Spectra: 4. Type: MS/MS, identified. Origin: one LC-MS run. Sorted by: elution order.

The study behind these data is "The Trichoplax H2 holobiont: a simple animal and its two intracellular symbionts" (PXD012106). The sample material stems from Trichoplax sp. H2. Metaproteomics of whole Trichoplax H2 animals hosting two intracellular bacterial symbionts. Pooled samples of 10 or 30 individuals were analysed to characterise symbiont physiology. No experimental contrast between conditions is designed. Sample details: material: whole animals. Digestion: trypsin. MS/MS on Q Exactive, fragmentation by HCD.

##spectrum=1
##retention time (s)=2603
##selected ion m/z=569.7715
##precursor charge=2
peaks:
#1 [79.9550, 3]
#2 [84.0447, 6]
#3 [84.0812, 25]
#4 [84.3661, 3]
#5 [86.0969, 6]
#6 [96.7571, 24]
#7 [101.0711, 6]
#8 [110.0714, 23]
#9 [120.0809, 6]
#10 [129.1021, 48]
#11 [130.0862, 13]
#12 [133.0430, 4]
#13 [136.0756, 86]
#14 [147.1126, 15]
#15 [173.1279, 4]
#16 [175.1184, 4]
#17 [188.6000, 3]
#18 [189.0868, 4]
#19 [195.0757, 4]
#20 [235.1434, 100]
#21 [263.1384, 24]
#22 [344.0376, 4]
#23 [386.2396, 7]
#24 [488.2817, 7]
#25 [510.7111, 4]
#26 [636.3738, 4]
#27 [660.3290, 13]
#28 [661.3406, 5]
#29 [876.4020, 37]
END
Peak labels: y1 +K = 147.1126, y5 = 488.2817, y7 +GD = 660.3290, y9 +SE = 876.4020, b2 +YV = 263.1384, y1-H2O = 129.1021, y1-NH3 = 130.0862, a2 = 235.1434, imm E-H2O = 84.0447, imm K-NH3 = 84.0812, imm Q = 101.0711, imm Y = 136.0756
Candidate: YVSEGDGGQVK
ID confidence: very likely
Next best: none found
Calculated mass: 1137.5302 Da | Share of listed intensity explained: 77%

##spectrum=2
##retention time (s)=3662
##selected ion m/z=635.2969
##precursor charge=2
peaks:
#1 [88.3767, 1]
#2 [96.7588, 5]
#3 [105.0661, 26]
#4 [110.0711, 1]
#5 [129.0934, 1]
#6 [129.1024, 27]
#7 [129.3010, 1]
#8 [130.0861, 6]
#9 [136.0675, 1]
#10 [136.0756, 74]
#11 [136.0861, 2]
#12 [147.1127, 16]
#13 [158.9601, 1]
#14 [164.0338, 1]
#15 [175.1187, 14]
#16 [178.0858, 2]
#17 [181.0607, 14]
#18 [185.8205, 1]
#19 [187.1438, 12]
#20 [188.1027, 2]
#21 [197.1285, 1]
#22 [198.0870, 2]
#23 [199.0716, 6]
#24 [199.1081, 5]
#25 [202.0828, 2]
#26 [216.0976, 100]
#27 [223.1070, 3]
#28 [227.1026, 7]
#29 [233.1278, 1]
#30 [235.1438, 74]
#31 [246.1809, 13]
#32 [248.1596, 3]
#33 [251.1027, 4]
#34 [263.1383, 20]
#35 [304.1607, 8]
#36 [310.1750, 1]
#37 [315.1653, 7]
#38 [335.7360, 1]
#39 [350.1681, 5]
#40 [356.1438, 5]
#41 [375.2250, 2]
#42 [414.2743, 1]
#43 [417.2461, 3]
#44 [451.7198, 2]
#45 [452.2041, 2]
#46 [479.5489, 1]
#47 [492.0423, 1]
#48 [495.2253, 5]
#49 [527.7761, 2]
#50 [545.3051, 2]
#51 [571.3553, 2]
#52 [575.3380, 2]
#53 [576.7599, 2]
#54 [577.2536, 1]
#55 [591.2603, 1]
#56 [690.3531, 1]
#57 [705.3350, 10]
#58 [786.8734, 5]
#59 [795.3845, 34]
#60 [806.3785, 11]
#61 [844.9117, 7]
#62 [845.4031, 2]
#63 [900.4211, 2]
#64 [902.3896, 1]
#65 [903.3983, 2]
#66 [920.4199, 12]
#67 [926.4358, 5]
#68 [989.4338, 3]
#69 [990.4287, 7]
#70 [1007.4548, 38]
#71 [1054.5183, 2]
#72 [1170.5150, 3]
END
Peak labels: y1 +R = 175.1187, y2 +E = 304.1607, y3 +L = 417.2461, y4 +Q = 545.3051, y5 +C[+57.0215] = 705.3350, y6 +T = 806.3785, y7 +N = 920.4199, y8 +S = 1007.4548, y9 +Y = 1170.5150, b2 +VY = 263.1383, b3 +S = 350.1681, y7-NH3 = 903.3983, y7-NH3(2+) = 452.2041, y8-H2O = 989.4338, y8-NH3 = 990.4287, y8-H2O(2+) = 495.2253, y9-H2O(2+) = 576.7599, y9-NH3(2+) = 577.2536, a2 = 235.1438, int NT-CO = 188.1027, int NT-H2O = 198.0870, int SN = 202.0828, int NT = 216.0976, int YS-CO = 223.1070, int YS = 251.1027, imm Y = 136.0756
Candidate: VYSNTC[+57.0215]QLER
ID confidence: near certain
Next best: none found
Calculated mass: 1268.5819 Da | Share of listed intensity explained: 63%

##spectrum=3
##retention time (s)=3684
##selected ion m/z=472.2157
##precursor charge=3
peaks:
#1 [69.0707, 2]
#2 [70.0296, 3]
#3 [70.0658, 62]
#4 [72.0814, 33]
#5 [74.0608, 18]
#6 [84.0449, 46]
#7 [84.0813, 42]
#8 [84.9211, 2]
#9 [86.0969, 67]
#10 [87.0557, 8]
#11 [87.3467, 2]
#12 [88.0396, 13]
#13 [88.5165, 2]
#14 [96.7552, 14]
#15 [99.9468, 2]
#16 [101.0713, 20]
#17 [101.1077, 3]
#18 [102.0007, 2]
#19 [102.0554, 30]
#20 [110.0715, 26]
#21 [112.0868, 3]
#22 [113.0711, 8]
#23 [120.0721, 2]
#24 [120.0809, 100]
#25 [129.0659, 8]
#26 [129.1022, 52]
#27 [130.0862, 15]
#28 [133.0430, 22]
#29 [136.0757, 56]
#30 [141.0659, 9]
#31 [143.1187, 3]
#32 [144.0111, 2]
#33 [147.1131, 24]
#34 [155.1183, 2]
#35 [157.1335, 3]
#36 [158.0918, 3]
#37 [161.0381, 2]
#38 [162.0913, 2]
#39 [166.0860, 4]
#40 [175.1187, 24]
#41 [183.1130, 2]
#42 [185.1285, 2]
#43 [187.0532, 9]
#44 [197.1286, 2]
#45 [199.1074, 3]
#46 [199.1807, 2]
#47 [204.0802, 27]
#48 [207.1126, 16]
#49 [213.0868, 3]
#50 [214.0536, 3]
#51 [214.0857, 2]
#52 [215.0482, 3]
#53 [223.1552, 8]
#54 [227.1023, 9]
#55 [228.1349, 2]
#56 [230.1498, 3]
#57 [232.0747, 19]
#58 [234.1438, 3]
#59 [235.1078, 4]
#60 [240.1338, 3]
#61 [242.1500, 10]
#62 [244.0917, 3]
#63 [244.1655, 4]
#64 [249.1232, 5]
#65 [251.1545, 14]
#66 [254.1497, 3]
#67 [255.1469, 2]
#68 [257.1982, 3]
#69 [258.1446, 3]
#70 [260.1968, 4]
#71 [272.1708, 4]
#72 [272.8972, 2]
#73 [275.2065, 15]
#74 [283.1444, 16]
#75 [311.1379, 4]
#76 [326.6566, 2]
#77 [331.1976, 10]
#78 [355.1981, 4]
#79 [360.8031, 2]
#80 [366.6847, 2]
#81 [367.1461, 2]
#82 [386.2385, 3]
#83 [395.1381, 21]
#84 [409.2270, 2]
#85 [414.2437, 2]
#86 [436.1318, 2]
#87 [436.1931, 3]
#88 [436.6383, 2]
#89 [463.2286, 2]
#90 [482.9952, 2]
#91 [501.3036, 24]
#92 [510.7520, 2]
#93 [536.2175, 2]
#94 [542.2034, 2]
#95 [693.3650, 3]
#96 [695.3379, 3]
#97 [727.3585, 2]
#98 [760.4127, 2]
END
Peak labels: y1 +K = 147.1131, y1(2+) = 74.0608, y2 +K = 275.2065, y4 +PE = 501.3036, y4(2+) = 251.1545, y8(2+) = 510.7520, b2 +C[+57.0215]A = 232.0747, b3 +Y = 395.1381, b4 +F = 542.2034, y1-H2O = 129.1022, y1-NH3 = 130.0862, y2-H2O = 257.1982, y3-H2O = 386.2385, y4-H2O(2+) = 242.1500, y6-NH3 = 727.3585, a1 = 133.0430, a2 = 204.0802, a3 = 367.1461, int PE-CO = 199.1074, int AY-CO = 207.1126, int DP = 213.0868, int PE = 227.1023, int EK-CO = 230.1498, int AY = 235.1078, int EK-H2O = 240.1338, int QD = 244.0917, int EK = 258.1446, int YF-CO = 283.1444, int YF = 311.1379, int PEK = 355.1981, imm P = 70.0658, imm E-H2O = 84.0449, imm K-NH3 = 84.0813, imm D = 88.0396, imm Q = 101.0713, imm K = 101.1077, imm E = 102.0554, imm F = 120.0809, imm Y = 136.0757
Candidate: C[+57.0215]AYFEQDPEKK
ID confidence: near certain
Next best: none found
Calculated mass: 1413.6235 Da | Share of listed intensity explained: 68%

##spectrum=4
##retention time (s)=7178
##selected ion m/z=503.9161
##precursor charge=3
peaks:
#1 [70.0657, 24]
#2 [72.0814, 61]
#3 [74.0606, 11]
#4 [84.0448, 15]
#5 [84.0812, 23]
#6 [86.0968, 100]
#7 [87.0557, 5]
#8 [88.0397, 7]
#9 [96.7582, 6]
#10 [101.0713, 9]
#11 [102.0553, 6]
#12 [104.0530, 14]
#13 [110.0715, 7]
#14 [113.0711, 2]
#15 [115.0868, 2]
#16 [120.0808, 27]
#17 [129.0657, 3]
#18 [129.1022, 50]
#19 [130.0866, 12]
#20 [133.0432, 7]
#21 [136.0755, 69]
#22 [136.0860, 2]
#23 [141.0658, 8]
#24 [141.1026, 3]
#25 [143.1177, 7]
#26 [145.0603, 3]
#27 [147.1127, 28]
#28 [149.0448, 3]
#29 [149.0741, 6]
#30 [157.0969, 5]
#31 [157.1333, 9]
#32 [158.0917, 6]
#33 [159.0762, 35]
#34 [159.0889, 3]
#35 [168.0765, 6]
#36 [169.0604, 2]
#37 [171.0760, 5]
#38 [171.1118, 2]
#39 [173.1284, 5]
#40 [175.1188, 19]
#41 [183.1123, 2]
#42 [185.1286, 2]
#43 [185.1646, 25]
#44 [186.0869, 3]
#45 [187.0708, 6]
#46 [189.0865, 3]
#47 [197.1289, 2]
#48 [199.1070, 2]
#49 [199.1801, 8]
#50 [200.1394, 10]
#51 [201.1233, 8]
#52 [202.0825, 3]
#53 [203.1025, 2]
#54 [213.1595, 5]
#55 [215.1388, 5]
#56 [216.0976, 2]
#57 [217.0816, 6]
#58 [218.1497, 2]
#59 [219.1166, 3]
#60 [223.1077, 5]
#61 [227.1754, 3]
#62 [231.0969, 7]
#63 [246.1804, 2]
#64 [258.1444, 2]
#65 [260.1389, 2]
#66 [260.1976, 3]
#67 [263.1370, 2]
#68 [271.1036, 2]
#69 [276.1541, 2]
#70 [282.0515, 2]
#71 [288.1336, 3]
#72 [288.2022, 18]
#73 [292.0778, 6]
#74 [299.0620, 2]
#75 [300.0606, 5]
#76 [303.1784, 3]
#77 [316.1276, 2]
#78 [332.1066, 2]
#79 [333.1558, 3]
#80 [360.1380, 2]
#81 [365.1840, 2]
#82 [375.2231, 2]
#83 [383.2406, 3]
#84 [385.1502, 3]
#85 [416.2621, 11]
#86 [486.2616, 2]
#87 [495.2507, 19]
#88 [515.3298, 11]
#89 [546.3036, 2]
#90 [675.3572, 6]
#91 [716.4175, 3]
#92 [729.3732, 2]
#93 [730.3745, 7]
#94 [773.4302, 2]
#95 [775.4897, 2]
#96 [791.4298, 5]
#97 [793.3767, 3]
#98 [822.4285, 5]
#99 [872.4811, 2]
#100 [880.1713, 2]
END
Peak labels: y1 +K = 147.1127, y1(2+) = 74.0606, y2 +V = 246.1804, y3 +H = 383.2406, y4 +Y = 546.3036, y6 +NL = 773.4302, b2 +DA = 187.0708, y1-H2O = 129.1022, y1-NH3 = 130.0866, b2-H2O = 169.0604, a1 = 88.0397, a2 = 159.0762, int SGG = 202.0825, imm V = 72.0814, imm K-NH3 = 84.0812, imm L/I = 86.0968, imm N = 87.0557, imm H = 110.0715, imm Y = 136.0755
Candidate: DAYSGGSVNLYHVK
ID confidence: very likely
Next best: none found
Calculated mass: 1508.7260 Da | Share of listed intensity explained: 48%